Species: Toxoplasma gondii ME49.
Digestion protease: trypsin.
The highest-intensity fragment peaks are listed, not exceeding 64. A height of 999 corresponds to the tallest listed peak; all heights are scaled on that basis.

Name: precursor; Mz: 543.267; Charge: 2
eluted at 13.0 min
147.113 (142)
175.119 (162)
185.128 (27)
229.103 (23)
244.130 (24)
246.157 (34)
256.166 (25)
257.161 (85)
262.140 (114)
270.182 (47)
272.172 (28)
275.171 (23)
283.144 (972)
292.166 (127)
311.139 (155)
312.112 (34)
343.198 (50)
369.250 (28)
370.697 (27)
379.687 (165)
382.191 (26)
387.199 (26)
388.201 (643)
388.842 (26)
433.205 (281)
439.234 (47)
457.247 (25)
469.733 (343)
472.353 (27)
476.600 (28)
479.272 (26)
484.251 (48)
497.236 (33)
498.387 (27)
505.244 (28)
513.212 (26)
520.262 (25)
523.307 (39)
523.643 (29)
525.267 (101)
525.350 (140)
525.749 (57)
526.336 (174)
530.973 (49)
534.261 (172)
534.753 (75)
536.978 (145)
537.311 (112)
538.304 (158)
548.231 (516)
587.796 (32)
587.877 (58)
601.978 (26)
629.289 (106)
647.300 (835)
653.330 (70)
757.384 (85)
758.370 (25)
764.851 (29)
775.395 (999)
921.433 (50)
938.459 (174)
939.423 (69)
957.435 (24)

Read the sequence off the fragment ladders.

In neutral form, the 2+ precursor at m/z 543.267 has a mass of 1084.519 Da.

y ladder (C-terminus first), start = water + proton (19.018):
y1 147.113: +128.095 = K
y2 262.140: +115.027 = D
y4 433.205: +171.065 = a mass that would fit G + N
y5 548.231: +115.026 = D
y6 647.300: +99.069 = V
y7 775.395: +128.095 = K
y8 938.459: +163.064 = Y
Delta (MH+ - last y): 147.07 = F

The b ladder begins at 1.007 (a proton) and is read from the N-terminus:
b2 311.139: +310.132 = a mass that would fit F + Y
b3 439.234: +128.095 = K
b4 538.304: +99.070 = V
b5 653.330: +115.026 = D
b 939.423: +286.093 = an unassigned stretch
From the end of the b ladder to the whole peptide (MH+, less water): 128.09 = K

Together the steps give FYKVD<171.065>DK, with each open stretch written as its mass.

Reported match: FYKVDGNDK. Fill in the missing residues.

Gap 171.065 -> GN (171.064)
Whole peptide: calculated 1084.519 Da, measured 1084.519.

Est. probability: 0.99
Marked peaks:
147.11	y1
262.14	y2
433.21	y4
548.23	y5
647.30	y6
775.40	y7
388.20	y7(2+)
938.46	y8
469.73	y8(2+)
311.14	b2
439.23	b3
538.30	b4
653.33	b5
939.42	b8
244.13	y2-H2O
629.29	y6-H2O
757.38	y7-H2O
758.37	y7-NH3
379.69	y7-NH3(2+)
921.43	y8-NH3
283.14	a2
534.26	precursor-H2O(2+)
534.75	precursor-NH3(2+)
292.17	int(YK)
343.20	int(KVD)